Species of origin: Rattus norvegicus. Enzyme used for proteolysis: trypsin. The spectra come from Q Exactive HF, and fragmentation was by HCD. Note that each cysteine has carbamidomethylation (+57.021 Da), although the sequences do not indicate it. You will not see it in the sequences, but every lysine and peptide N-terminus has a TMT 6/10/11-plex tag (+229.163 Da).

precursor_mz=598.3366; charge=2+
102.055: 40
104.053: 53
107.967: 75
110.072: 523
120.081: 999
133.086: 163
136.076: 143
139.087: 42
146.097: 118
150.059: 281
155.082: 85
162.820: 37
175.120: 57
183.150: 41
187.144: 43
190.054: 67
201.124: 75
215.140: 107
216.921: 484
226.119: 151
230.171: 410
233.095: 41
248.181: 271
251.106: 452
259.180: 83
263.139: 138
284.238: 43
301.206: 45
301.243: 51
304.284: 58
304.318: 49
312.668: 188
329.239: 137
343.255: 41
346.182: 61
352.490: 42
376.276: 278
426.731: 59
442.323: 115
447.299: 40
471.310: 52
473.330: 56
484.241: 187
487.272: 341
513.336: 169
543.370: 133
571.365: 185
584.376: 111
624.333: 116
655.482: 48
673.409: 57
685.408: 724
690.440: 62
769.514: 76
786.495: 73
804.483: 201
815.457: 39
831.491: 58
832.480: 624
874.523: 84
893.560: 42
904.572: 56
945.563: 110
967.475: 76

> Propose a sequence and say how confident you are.
  VLENFLTM, 99%

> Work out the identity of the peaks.
102.06 (E immonium); 104.05 (M immonium); 120.08 (F immonium); 150.06 (y1); 187.14 (internal LT-CO); 215.14 (internal LT); 230.17 (tag ion); 233.10 (y2-H2O); 251.11 (y2); 301.24 (a1); 329.24 (b1); 346.18 (y3-H2O); 442.32 (b2); 543.37 (a3); 571.37 (b3); 685.41 (b4); 804.48 (a5); 815.46 (b5-NH3); 832.48 (b5); 945.56 (b6)

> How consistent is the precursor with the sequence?
Since the calculated m/z is 598.3333, the error works out to +5.4 ppm.